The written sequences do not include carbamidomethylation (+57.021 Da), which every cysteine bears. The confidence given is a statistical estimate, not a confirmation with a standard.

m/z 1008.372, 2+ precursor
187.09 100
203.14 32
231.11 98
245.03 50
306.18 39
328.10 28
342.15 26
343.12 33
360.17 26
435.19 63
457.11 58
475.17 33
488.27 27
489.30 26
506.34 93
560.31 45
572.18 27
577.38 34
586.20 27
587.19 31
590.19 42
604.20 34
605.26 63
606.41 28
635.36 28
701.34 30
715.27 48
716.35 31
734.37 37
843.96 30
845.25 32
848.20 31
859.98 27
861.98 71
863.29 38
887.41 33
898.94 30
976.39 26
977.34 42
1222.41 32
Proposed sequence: YGVDAVEEEDDDEDETEG (90%)
Calculated mass: 2014.7287 Da
Matched intensity: 30%
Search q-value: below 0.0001
Stretches of unproven order: Y1-A5, E9-D11, D12-E15, T16-G18
Matched peaks:
  306.18 y3
  506.34 b5
  605.26 b6
  734.37 b7
  863.29 b8
  1222.41 b11
  203.14 b2-H2O
  488.27 b5-H2O
  587.19 b6-H2O
  435.19 y4 or b4
  606.41 b6 isotope

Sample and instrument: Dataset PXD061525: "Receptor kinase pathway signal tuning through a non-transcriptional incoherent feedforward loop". Sample species: Arabidopsis thaliana. Sample details: treatment: CLE45 peptide; material: roots; dose: 20 nM; time: 3 h treatment; extract: anti-GFP immunoprecipitate, gel lane 15-250 kDa. Enzymatic digestion was performed using trypsin. The experiment used Orbitrap Fusion as its mass spectrometer. Fragments were measured at unit resolution, so match them within 0.5 m/z.